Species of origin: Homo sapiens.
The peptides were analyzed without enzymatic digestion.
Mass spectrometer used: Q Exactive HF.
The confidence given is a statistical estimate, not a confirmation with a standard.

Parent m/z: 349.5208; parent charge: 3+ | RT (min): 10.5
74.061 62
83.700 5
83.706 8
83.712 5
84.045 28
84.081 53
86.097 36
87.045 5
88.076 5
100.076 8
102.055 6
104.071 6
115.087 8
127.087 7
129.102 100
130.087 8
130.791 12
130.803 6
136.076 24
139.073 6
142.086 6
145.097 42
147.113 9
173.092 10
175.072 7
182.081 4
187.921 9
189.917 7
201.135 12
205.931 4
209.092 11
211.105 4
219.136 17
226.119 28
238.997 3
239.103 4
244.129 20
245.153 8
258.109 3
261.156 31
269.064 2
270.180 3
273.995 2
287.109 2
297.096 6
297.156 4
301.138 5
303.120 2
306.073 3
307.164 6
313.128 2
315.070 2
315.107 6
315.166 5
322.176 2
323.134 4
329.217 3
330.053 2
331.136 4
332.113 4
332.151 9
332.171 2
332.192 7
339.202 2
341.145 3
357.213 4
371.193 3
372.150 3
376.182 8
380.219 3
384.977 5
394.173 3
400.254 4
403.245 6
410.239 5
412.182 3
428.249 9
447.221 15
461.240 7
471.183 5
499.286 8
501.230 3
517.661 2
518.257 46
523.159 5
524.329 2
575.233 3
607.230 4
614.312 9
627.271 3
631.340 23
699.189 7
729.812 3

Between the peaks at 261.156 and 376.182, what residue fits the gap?
A residue mass of 115.027, that of aspartate (D), matches the observed gap of 115.026.

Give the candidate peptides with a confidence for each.
1) TADKIAADNK (prob. 99%)

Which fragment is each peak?
m/z 129.102: y1-H2O+
m/z 74.061: y1++
m/z 84.081: imm(K-NH3)
m/z 518.257: y5+
m/z 145.097: a2+
m/z 86.097: imm(L/I)
m/z 261.156: y2+
m/z 631.340: y6+
m/z 244.129: y2-NH3+
m/z 447.221: y4+
m/z 173.092: b2+
m/z 614.312: y6-NH3+
m/z 147.113: y1+
m/z 428.249: internal ADKI
m/z 130.087: y1-NH3+
m/z 376.182: y3+
m/z 307.164: y6-H2O++
m/z 315.166: internal ADK
m/z 357.213: internal DKI
m/z 258.109: internal AAD
m/z 371.193: internal IAAD
m/z 380.219: y7++
m/z 501.230: y5-NH3+
m/z 372.150: internal AADN